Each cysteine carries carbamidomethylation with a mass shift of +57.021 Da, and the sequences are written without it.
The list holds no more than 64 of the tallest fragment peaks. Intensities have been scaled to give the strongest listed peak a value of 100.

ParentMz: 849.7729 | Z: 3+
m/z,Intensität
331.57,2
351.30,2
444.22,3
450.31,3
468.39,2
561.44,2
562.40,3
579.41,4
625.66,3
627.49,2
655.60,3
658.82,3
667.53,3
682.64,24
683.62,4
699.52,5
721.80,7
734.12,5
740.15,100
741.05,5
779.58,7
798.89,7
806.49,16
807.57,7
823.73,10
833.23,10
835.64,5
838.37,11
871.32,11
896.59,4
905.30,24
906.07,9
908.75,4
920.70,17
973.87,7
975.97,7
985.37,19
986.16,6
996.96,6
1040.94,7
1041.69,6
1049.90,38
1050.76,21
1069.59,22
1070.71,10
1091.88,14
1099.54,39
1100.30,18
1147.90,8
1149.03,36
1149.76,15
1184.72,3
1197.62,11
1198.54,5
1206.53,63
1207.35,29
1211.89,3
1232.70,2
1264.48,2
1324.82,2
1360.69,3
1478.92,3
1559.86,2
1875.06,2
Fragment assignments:
ion	m/z
y11	1197.62
y12^2+ +R[+10.0083]	682.64
y13 +D	1478.92
y13^2+	740.15
y15^2+ +FD	871.32
y16^2+ +V	920.70
y17^2+ +E	985.37
y18^2+ +E	1049.90
y19^2+ +V	1099.54
y20^2+ +V	1149.03
y21^2+ +D	1206.53
b3 +K[+8.0142]DV	351.30
b4 +V	450.31
b5 +E	579.41
b9	1069.59
b10 +D	1184.72
b15^2+	905.30
b20^2+	1147.90
y17-H2O^2+	975.97
b5-H2O	561.44
b5-NH3	562.40
b14-H2O^2+	838.37
b9 13C	1070.71
y11 13C	1198.54
Assignment: K[+8.0142]DVVEEVFDDR[+10.0083]DEVDLSTALVK[+8.0142] (prob. 0.98)
Formula: C91[13C]18H177N19[15N]8O41
Theoretical neutral mass: 2546.2962 Da
Precursor mass error: +0.3 ppm
Backbone bonds with an ion: 12 of 21
Source protein: Transcription termination/antitermination protein NusA (nusA, A0A0H3K8E2)
Position in protein: 63-84
Species: Staphylococcus aureus
Observed mass: 2546.297 Da
Order taken from the database: F8-D9, D12-D15, L16-L20, V21-K22

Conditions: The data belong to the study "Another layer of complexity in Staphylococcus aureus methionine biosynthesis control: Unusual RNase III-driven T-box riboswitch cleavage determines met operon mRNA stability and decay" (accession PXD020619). Organism of origin: Staphylococcus aureus subsp. aureus str. Newman. Enzyme used for proteolysis: trypsin. The fragment scans are low resolution (about ±0.5 m/z).